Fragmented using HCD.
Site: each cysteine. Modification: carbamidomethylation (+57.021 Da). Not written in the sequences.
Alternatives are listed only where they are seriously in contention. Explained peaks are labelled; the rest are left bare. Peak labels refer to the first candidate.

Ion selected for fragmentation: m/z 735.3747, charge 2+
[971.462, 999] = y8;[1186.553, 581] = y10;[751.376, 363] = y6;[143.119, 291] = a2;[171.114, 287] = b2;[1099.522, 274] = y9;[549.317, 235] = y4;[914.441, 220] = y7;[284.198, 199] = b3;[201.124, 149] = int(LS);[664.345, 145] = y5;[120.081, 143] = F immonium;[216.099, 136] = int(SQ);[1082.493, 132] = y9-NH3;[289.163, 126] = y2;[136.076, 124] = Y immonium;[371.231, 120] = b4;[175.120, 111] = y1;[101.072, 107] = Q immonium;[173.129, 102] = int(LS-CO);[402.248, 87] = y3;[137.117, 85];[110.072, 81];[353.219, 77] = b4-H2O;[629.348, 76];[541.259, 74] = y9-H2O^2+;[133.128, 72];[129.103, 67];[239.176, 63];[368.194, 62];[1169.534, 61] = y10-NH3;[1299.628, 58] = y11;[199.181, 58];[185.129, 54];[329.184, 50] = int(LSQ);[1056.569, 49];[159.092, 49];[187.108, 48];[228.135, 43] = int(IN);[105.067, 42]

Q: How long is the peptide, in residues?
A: The peptide has 13 residues.

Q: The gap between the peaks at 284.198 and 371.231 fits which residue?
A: The spacing comes out at 87.033. That corresponds to serine (S), residue mass 87.032.

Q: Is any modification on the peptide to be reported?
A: No modifications to list.

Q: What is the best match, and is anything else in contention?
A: GLLSQGYSDFINR
Confidence in the match: near certain, 99%
Not ruled out: n/a